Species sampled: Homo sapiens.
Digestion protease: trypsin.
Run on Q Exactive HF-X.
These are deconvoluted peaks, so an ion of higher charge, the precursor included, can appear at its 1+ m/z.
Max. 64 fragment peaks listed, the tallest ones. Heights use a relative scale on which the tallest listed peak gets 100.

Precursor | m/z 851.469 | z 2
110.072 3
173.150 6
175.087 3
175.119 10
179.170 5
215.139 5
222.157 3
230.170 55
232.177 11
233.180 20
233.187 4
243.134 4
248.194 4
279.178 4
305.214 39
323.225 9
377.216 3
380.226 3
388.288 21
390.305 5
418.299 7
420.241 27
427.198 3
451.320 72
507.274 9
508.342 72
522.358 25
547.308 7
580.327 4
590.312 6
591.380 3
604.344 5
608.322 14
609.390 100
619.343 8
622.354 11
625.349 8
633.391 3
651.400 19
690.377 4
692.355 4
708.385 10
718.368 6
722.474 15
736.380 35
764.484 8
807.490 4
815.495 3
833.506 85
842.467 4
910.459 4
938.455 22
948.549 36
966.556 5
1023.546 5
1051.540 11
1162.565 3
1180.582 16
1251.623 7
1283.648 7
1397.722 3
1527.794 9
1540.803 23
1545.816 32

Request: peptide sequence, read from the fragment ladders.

A neutral mass of 1700.923 Da follows from the precursor at m/z 851.469 with charge 2+.

y series, C-terminal residue first, counted from water plus a proton (19.018):
y1 451.320: +432.302 = K(+304.21)
y2 522.358: +71.038 = A
y3 651.400: +129.042 = E
y4 764.484: +113.084 = L/I
y? 966.556: +202.072 = perhaps A + M, or D + S (order unknown)
Last y -> MH+ (whole peptide): 735.37 = an open gap

b series, read from the N-terminus, starting from a proton (1.007):
b1 420.241: +419.234 = D with the terminal +304.21
b2 507.274: +87.033 = S
b3 608.322: +101.048 = T
b4 736.380: +128.058 = Q
b? 938.455: +202.075 = perhaps A + M, or D + S (order unknown)
b? 1051.540: +113.085 = L/I
b? 1180.582: +129.042 = E
b? 1251.623: +71.041 = A
From the end of the b ladder to the whole peptide (MH+, less water): 432.30 = K(+304.21)

So far the sequence reads (tmtpro)-DSTQ[202.075]LEAK(tmtpro), with masses in place of the unread parts. Mass does not tell L from I, so L stands for either.

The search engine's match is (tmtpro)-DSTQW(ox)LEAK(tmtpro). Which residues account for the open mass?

- W(ox): calculated 202.074, observed 202.075
Calculated mass 1700.923 Da; observed 1700.923 Da.

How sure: 0.90
Fragment assignments: 305.21: cleaved tag | 420.24: b1 | 451.32: y1 | 507.27: b2 | 522.36: y2 | 580.33: a3 | 590.31: b3-H2O | 608.32: b3 | 633.39: y3-H2O | 651.40: y3 | 708.39: a4 | 718.37: b4-H2O | 736.38: b4 | 764.48: y4 | 842.47: precursor-H2O++ | 910.46: a5 | 938.46: b5 | 948.55: y5-H2O | 966.56: y5 | 1023.55: a6 | 1051.54: b6 | 1162.57: b7-H2O | 1180.58: b7 | 1251.62: b8